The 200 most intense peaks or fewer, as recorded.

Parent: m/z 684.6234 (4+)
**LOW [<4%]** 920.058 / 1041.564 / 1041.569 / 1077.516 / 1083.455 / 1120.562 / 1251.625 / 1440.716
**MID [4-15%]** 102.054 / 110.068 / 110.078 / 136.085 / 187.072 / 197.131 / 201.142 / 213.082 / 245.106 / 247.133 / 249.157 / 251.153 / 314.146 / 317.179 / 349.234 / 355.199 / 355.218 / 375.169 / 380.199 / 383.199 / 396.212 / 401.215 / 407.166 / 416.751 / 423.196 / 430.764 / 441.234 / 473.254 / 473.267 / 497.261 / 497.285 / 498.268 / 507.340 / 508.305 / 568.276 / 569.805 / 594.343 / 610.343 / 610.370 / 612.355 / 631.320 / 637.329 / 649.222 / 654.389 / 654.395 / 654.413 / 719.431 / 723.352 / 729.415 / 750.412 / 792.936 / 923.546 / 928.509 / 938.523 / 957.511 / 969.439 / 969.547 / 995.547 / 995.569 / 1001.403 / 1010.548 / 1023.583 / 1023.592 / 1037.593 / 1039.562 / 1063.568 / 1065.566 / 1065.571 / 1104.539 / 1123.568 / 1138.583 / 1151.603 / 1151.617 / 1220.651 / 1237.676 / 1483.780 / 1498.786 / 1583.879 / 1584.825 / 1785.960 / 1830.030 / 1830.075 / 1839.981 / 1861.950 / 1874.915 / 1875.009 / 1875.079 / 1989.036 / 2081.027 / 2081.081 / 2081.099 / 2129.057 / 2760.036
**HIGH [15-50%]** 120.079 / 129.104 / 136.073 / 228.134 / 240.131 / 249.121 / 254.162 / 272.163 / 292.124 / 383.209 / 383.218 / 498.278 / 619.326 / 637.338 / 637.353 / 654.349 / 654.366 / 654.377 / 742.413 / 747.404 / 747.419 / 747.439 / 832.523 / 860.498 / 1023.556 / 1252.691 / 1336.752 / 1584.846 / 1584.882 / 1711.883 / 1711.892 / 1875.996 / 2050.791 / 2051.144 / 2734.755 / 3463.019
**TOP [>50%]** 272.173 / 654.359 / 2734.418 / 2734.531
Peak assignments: 102.054 E immonium, 120.079 F immonium, 136.073 Y immonium, 240.131 b2, 254.162 y2-H2O, 272.173 y2, 380.199 y9^3, 383.199 y3-H2O, 401.215 y3, 497.261 y8-NH3^2, 569.805 y9^2, 610.343 y10-H2O^2, 619.326 y10^2, 637.338 y5-NH3, 654.366 y5, 729.415 b6-H2O, 742.413 y12^2, 747.419 b6, 792.936 y13^2, 860.498 b7, 995.569 a8, 1010.548 y8, 1023.556 b8, 1041.564 b17^2, 1063.568 y17^2, 1138.583 y9, 1151.603 b9, 1220.651 y10-NH3, 1237.676 y10, 1252.691 b10, 1336.752 y11, 1483.780 y12, 1498.786 b12, 1584.846 y13, 1875.996 y15, 1989.036 y16
Peptide call: [Gln->pyro-Glu]-QKKEIHLYQTFVVQLQDPREPR
P(correct): 0.99
Modifications: cyclisation to pyroglutamate on the N-terminus; Elemental formula: C124H195N35O35; Theoretical neutral mass: 2734.4555 Da; Precursor error: +3.3 ppm; Explained intensity: 30%; Bonds covered: 14 of 21; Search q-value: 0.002; Protein: Cytokine receptor common subunit gamma (IL2RG, P31785); Organism: Homo sapiens; Order taken from the database: Q1-K2, K3-I5, L15-D17, P18-R19, P21-R22

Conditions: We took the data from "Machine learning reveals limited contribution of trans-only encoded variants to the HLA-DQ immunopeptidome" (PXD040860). The biological material was derived from Homo sapiens. Proteolytic digestion was not part of the sample preparation. Acquisition was done on TripleTOF 5600.